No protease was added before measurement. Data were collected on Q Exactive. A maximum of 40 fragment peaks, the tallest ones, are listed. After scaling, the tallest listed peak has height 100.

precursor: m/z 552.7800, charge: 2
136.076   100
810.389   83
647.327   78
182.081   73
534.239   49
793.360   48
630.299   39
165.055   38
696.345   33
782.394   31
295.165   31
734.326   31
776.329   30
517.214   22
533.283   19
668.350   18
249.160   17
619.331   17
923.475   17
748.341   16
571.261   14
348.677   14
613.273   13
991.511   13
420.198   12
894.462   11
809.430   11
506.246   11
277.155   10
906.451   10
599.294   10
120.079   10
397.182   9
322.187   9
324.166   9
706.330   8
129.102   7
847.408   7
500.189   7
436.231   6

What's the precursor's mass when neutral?
Taking the proton mass 1.00728 off the m/z and then multiplying by 2 gives 1103.545 Da.

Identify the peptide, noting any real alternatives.
NPNAHIYLY
Estimated confidence: 99%

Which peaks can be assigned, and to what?
- 182.08: y1 +Y
- 295.17: y2 +L
- 397.18: b4
- 534.24: b5 +H
- 647.33: b6 +I
- 324.17: b6^2
- 810.39: b7 +Y
- 923.48: b8 +L
- 277.16: y2-H2O
- 517.21: b5-NH3
- 630.30: b6-NH3
- 793.36: b7-NH3
- 906.45: b8-NH3
- 506.25: a5
- 619.33: a6
- 782.39: a7
- 322.19: int AHI
- 420.20: int PNAH
- 436.23: int NAHI
- 533.28: int PNAHI
- 696.35: int PNAHIY
- 136.08: Y immonium

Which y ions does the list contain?
y1 and y2.